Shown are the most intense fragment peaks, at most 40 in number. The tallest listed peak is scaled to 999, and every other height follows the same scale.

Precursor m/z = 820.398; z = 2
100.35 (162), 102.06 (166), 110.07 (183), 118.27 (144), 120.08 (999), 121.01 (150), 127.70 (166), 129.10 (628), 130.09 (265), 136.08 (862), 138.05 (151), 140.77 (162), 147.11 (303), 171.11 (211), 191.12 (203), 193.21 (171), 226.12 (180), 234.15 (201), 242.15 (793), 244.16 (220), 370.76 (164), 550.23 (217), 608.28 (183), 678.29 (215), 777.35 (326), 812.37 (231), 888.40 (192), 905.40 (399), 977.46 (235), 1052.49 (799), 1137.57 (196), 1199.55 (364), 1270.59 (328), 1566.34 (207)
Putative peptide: AGLQAFFQVQEC(+57.02)NK [0.99]
Modifications: carbamidomethylation on C12; Share of listed intensity explained: 60%; Bonds covered: 9 of 13; Observed mass: 1638.781 Da
Fragment matches: 147.11 (y1) | 550.23 (y4) | 678.29 (y5) | 777.35 (y6) | 905.40 (y7) | 1052.49 (y8) | 1199.55 (y9) | 1270.59 (y10) | 242.15 (b3) | 129.10 (y1-H2O) | 130.09 (y1-NH3) | 888.40 (y7-NH3) | 171.11 (int GL) | 102.06 (immonium E) | 120.08 (immonium F)

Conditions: This sample is of Macaca mulatta origin. The sample: material: cerebrospinal fluid. Enzyme: trypsin. Recorded with HCD fragmentation (instrument: Q Exactive).